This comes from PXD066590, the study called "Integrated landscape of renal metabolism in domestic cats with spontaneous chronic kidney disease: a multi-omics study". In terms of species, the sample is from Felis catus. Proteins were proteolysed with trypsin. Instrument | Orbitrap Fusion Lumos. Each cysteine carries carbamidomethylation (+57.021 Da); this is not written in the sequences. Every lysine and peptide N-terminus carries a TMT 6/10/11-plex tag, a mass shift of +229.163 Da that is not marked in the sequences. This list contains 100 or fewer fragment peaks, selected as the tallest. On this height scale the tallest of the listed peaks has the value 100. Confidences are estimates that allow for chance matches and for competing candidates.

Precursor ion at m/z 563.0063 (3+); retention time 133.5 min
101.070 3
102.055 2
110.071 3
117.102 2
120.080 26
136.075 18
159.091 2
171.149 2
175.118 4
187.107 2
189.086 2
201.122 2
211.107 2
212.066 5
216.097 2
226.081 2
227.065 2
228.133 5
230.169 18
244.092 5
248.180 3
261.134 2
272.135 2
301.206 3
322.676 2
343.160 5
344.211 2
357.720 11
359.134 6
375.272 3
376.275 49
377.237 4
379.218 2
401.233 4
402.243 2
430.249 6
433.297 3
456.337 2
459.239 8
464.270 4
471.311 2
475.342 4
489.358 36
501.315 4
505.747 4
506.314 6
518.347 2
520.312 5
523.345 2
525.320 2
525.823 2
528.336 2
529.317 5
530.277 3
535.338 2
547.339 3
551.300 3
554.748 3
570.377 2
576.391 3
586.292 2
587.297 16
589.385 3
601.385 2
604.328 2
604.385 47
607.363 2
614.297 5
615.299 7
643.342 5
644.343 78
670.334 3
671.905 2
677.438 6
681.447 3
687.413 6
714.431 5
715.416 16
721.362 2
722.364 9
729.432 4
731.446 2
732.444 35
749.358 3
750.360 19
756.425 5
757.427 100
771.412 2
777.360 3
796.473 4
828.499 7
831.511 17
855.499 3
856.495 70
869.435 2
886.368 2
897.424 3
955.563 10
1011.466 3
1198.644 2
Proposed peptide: AEVDLVVQDLK (almost certain, 99%)
Measured neutral mass: 1685.997 Da
Assigned peaks: 101.070 (Q immonium); 102.055 (E immonium); 216.097 (internal QD-CO); 228.133 (internal VQ); 230.169 (intact tag); 244.092 (internal QD); 301.206 (b1); 343.160 (internal VQD); 357.720 (y4-H2O(2+)); 376.275 (y1); 430.249 (b2); 489.358 (y2); 529.317 (b3); 604.385 (y3); 644.343 (b4); 714.431 (y4-H2O); 715.416 (y4-NH3); 729.432 (a5); 732.444 (y4); 757.427 (b5); 828.499 (a6); 831.511 (y5); 856.495 (b6); 955.563 (b7); 1198.644 (b9)